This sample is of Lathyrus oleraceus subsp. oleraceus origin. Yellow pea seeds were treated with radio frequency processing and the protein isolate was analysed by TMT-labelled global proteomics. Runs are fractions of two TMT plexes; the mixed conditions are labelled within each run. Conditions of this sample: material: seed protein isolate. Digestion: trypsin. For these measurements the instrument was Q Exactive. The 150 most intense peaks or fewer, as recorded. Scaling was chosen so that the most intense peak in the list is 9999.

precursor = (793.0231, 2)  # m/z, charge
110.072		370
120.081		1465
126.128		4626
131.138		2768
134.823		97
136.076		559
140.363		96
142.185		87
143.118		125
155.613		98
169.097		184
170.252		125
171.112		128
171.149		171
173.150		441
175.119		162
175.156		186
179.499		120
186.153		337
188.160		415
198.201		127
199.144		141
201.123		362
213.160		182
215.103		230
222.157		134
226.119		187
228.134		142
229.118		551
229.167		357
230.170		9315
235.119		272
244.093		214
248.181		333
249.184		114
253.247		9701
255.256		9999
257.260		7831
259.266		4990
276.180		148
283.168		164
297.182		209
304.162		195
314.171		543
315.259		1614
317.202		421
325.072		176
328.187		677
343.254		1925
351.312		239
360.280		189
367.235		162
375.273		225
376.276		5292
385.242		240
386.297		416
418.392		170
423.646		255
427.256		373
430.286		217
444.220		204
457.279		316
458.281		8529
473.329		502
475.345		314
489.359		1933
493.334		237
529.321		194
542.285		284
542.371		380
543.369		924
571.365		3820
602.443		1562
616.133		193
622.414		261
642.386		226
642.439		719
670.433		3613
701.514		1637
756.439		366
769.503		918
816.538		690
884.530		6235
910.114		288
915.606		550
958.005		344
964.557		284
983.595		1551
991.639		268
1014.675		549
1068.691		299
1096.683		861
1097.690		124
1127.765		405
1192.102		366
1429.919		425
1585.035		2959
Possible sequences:
1) [+229.1629]-IDLVVDVLIK[+229.1629] (prob. 0.99)
PTMs: a TMT 6/10/11-plex tag on the N-terminus and a TMT 6/10/11-plex tag on K10
Molecular formula: C69[13C]8H135N13[15N]2O19
Monoisotopic mass: 1584.0268 Da
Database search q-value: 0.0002
Protein: Water stress and hypersensitive response domain-containing protein (KIW84_020624, A0A9D4Y7M1)
Taxon: Pisum sativum
Precursor neutral mass: 1584.032 Da
Assigned peaks: 126.128 (reporter ion), 131.138 (reporter ion), 171.149 (int VV-CO), 199.144 (int VV), 201.123 (int DL-CO), 213.160 (int LV), 215.103 (int VD), 229.118 (int DL), 230.170 (intact tag), 314.171 (int VVD), 315.259 (a(1)), 328.187 (int DLV), 343.254 (b(1)), 376.276 (y(1)), 427.256 (int DLVV), 430.286 (a(2)), 458.281 (b(2)), 489.359 (y(2)), 543.369 (a(3)), 571.365 (b(3)), 602.443 (y(3)), 642.439 (a(4)), 670.433 (b(4)), 701.514 (y(4)), 769.503 (b(5)), 816.538 (y(5)), 884.530 (b(6)), 915.606 (y(6)), 983.595 (b(7)), 1014.675 (y(7)), 1068.691 (a(8)), 1096.683 (b(8)), 1097.690 (b(8) 13C), 1127.765 (y(8)), 1585.035 (precursor)